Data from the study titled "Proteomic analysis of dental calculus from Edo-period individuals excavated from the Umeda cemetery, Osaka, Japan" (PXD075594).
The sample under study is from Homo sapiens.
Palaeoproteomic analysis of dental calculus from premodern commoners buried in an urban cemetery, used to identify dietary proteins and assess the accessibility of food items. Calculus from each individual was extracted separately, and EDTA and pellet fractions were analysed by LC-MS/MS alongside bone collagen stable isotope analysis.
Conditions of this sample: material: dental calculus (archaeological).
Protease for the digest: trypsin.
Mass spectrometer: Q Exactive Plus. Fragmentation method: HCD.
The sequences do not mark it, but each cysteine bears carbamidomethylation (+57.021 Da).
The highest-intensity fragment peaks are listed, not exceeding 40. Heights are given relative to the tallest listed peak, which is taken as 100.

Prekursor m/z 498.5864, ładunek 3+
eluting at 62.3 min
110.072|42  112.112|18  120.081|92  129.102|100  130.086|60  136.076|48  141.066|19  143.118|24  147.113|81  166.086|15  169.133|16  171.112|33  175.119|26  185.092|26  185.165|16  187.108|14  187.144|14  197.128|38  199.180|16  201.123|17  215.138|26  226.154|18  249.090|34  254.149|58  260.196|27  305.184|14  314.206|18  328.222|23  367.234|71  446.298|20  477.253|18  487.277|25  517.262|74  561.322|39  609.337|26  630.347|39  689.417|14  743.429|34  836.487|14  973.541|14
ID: M[Oxidation]EPFHFKN[Deamidated]SVIK
Est. probability: 99%
Alternative assignments: n/a
Elemental formula: C69H104N16O19S
Calculated monoisotopic mass: 1492.7384 Da
Mass error: -0.7 ppm
Protein: Plasma protease C1 inhibitor (SERPING1, P05155)
Protein positions: 310-321
Explained peaks:
m/z 147.113: y(1)
m/z 260.196: y(2)
m/z 446.298: y(4)
m/z 561.322: y(5)
m/z 689.417: y(6)
m/z 836.487: y(7)
m/z 973.541: y(8)
m/z 487.277: y(8)++
m/z 609.337: y(10)++
m/z 129.102: y(1)-H2O
m/z 130.086: y(1)-NH3
m/z 215.138: y(4)-NH3++
m/z 249.090: a(2)
m/z 477.253: precursor-CH4SO+++
m/z 110.072: immonium H
m/z 120.081: immonium F